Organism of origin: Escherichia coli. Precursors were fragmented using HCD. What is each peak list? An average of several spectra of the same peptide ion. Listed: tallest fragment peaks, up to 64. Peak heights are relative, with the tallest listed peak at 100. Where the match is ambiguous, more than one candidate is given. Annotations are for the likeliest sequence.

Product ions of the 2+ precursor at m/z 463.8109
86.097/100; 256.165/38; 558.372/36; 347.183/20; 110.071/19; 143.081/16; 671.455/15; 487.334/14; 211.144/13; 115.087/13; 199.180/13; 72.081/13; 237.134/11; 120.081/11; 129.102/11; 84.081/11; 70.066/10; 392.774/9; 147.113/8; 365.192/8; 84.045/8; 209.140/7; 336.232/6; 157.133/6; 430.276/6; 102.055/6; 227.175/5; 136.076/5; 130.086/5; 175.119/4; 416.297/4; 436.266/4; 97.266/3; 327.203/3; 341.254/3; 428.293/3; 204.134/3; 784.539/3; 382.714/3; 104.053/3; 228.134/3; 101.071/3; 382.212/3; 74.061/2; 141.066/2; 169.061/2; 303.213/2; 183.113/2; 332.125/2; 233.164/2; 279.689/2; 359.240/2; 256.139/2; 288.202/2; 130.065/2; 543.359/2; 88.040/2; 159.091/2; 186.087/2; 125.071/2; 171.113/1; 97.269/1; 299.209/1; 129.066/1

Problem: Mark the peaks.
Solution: immonium K-NH3 at 84.081, immonium L/I at 86.097, a2 at 115.087, b2-H2O at 125.071, y1-H2O at 129.102, y1-NH3 at 130.086, b2 at 143.081, y1 at 147.113, LL-CO internal at 199.180, LL internal at 227.175, b3 at 256.165, y5(2+) at 279.689, y2 at 303.213, y6(2+) at 336.232, y7(2+) at 392.774, y3 at 416.297, y8(2+) at 428.293, y4 at 487.334, y5 at 558.372, y6 at 671.455, y7 at 784.539

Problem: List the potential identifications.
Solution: AALLAALRK
Estimated probability: 99%

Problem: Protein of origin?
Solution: DNA helicase IV (helD, P15038), residues 447 to 455.